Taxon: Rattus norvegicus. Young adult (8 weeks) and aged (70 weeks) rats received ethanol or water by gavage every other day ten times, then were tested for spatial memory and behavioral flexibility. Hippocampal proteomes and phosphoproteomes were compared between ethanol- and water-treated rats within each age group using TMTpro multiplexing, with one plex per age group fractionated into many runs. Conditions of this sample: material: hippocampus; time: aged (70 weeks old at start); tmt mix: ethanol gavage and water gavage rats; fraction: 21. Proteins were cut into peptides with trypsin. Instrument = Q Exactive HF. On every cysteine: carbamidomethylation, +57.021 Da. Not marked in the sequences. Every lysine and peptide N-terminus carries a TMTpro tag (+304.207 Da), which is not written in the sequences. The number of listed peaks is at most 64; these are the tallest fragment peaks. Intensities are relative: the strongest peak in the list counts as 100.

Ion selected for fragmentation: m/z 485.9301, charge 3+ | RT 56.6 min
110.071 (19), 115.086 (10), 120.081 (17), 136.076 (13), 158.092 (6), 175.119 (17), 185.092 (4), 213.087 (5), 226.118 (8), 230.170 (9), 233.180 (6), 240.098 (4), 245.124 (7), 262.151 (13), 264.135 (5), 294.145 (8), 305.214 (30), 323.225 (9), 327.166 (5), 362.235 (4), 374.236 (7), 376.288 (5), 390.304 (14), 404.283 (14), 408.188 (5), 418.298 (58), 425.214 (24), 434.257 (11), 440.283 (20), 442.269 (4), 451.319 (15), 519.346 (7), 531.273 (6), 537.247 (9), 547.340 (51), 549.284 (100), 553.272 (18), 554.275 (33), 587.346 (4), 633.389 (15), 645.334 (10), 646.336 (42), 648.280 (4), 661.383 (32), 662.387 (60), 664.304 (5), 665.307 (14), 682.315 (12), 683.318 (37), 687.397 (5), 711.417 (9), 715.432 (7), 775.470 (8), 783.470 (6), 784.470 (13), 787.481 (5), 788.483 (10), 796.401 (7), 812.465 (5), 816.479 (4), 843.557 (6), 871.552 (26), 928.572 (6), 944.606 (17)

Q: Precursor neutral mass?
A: Mass (neutral) 1454.768 Da, computed as (m/z − 1.00728) × 3.

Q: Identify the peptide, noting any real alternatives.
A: LENLEQYSR
ID confidence: 0.99

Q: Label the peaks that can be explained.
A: imm(Y) = 136.076 | y1-NH3 = 158.092 | y1 = 175.119 | y2-NH3 = 245.124 | y2 = 262.151 | intact tag = 305.214 | a1 = 390.304 | y3-NH3 = 408.188 | b1 = 418.298 | y3 = 425.214 | a2 = 519.346 | b2 = 547.340 | y4 = 553.272 | a3 = 633.389 | b3 = 661.383 | y5-H2O = 664.304 | y5 = 682.315

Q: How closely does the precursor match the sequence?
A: Compared with the calculated m/z (485.9303), the error amounts to -0.4 ppm.